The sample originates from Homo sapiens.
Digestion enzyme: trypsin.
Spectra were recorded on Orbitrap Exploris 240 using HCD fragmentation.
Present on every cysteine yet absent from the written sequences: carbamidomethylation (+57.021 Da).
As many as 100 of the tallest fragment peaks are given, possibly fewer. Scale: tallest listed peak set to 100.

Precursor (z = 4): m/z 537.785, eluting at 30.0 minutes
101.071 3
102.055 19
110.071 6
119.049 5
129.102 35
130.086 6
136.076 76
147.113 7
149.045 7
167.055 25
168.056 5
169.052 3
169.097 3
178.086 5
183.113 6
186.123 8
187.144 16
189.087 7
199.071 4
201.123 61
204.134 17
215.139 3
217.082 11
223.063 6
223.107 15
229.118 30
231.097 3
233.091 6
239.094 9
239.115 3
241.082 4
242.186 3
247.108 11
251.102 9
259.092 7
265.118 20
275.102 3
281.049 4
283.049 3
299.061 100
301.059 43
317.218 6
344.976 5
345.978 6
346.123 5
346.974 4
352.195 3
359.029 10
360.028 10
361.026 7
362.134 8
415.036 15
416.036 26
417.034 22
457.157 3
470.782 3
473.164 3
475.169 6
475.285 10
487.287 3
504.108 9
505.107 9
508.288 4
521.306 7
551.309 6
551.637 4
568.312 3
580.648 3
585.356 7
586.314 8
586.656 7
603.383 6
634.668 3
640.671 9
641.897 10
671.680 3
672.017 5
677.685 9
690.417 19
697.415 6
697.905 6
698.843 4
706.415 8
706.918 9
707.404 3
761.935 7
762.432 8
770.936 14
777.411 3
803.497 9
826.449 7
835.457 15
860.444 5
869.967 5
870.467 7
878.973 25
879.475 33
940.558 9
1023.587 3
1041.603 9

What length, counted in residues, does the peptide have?
19 residues in total.

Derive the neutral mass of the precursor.
Mass (neutral) 2147.111 Da, computed as (m/z − 1.00728) × 4.

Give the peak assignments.
- immonium Y, 136.08
- a2, 201.12
- y1-H2O, 129.10
- y16^2 iso1, 879.48
- b2, 229.12
- y16^2, 878.97
- immonium E, 102.06
- y7, 690.42
- y2, 204.13
- y15^2, 835.46
- y14^2, 770.94
- y5, 475.29
- y12^2, 641.90
- y8, 803.50
- y9, 940.56
- y13^2 iso1, 706.92
- y10, 1041.60
- y17^3, 640.67
- y13^2, 706.42
- y2-H2O, 186.12
- y14-H2O^2 iso1, 762.43
- y16^3, 586.31
- y16-NH3^2, 870.47
- y14-H2O^2, 761.94
- y1, 147.11
- y10^2, 521.31
- y15-H2O^2, 826.45
- y11^2, 585.36
- y1-NH3, 130.09
- immonium H, 110.07
- y13-NH3^2, 697.91
- y3, 317.22
- y13-H2O^2, 697.42
- int. SEEE, 475.17
- y6, 603.38
- y16-H2O^2, 869.97
- int. SEE, 346.12
- y10-H2O, 1023.59
- y9^2, 470.78
- int. THI, 352.20

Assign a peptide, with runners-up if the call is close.
1. VEYSEEELKTHISKGTLGK | very high, 99%

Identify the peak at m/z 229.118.
The annotation at m/z 229.118 is b2, which stands for the first 2 residues (VE), charge 1+.